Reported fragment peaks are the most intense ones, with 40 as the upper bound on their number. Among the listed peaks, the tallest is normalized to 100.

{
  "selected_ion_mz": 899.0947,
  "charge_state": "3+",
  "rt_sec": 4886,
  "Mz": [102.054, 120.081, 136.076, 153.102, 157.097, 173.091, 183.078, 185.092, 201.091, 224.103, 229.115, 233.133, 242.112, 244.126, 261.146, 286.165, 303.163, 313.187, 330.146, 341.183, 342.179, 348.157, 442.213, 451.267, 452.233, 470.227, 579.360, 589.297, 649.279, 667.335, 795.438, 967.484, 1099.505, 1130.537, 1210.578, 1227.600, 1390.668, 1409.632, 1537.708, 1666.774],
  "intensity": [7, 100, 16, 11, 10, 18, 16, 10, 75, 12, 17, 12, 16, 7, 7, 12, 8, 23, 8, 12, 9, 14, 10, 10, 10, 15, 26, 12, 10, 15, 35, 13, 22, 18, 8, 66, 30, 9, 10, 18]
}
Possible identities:
#1 EAFLPMPSGVEFYPYGDTDYLRK [very likely, 90%]
Mass error: -2.0 ppm
Bond coverage: 10 of 22
Protein's organism: Corynebacterium glutamicum
Annotated peaks:
- 120.081: imm(F)
- 201.091: b2
- 1227.600: y10
- 795.438: y6
- 1390.668: y11
- 579.360: y4
- 173.091: a2
- 1130.537: y9
- 1666.774: y13
- 136.076: imm(Y)
- 242.112: int. PSG
- 183.078: b2-H2O
- 470.227: int. PSGVE
- 348.157: b3
- 967.484: y8
- 341.183: int. PSGV
- 224.103: int. PSG-H2O
- 1537.708: y12
- 185.092: int. PS
- 157.097: int. GV
- 330.146: b3-H2O
- 1210.578: y10-NH3
- 102.054: a1

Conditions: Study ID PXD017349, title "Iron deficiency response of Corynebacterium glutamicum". The biological material was derived from Corynebacterium glutamicum ATCC 13032. Digestion of the proteins employed trypsin. Instrument for these spectra: TripleTOF 6600.